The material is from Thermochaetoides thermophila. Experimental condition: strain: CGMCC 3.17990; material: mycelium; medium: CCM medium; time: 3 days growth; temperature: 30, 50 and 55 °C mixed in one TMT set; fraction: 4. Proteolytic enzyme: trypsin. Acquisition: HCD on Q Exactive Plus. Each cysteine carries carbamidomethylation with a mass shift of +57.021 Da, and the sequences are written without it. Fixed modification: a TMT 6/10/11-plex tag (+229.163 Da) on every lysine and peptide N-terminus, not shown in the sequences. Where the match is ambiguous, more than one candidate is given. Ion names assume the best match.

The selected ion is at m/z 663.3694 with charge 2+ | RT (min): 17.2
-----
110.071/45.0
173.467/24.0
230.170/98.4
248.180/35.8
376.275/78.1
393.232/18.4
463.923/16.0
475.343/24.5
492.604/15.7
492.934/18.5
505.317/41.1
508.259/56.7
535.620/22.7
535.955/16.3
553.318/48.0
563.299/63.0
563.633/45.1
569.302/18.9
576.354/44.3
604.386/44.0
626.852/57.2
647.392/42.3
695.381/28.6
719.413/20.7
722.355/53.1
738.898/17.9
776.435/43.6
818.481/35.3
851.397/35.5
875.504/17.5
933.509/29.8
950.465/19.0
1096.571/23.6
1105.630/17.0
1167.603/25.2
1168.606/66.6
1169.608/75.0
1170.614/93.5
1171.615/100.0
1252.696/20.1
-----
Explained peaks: [(230.170, "intact tag"), (376.275, "y1"), (393.232, "b1"), (475.343, "y2"), (508.259, "b2"), (604.386, "y3"), (719.413, "y4"), (722.355, "b4"), (818.481, "y5"), (851.397, "b5"), (933.509, "y6"), (950.465, "b6")]
Candidate: YDVDEVK
Posterior probability: 0.99
Chemical formula: C54[13C]8H98N10[15N]2O19; Calculated mass: 1324.7280 Da; Intensity explained: 32%; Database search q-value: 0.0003; Protein match: Xaa-Pro aminopeptidase (CTHT_0021370, G0S3I4); Location: 112-118; Residues whose order the peaks leave open: none